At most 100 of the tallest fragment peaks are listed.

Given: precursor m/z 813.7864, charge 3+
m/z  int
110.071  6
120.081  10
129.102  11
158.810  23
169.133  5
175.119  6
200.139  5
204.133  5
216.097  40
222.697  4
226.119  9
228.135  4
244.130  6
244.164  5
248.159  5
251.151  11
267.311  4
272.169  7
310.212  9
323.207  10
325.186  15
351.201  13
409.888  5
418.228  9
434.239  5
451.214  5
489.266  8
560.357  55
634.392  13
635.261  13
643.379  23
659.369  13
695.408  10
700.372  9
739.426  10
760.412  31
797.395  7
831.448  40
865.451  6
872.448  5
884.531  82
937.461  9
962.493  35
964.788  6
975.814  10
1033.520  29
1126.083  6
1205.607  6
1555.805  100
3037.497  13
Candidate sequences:
  IHPLVPQVPGPVTAAMATGLAVN[Deamidated]GK (95%)
Formula: C110H183N29O31S; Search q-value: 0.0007; From protein: Chromodomain Y-like protein (CDYL, Q9Y232); Precursor neutral mass: 2438.337 Da; Residues whose order the peaks leave open: I1-H2, P3-V5, P6-V8, P9-V12, T13-A14, G19-L20, V22-N23, G24-K25
Annotated peaks:
  110.071 imm H
  129.102 y1-H2O
  200.139 internal QV-CO
  204.133 y2
  226.119 internal PQ
  228.135 internal QV
  244.130 internal TAA
  251.151 b2
  310.212 internal PLV
  325.186 internal VPQ
  351.201 internal VPGP
  418.228 y4
  489.266 y5
  560.357 b5
  634.392 internal PLVPQV
  659.369 y7
  695.408 b14-NH3++
  739.426 b15++
  760.412 y8
  831.448 y9
  884.531 b8
  962.493 y10
  1033.520 y11
  1205.607 y13
  1555.805 y17

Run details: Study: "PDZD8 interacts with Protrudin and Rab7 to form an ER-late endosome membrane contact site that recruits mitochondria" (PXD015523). The sample originates from Homo sapiens. Conditions of this sample: strain: HCT116; material: cells; treatment: DSP crosslinking; extract: immunoprecipitation, on-bead tryptic digest. The proteins had been digested by trypsin. The data come from Q Exactive Plus. The peak lists were processed by MaxQuant, which moves fragments of known charge to their 1+ m/z.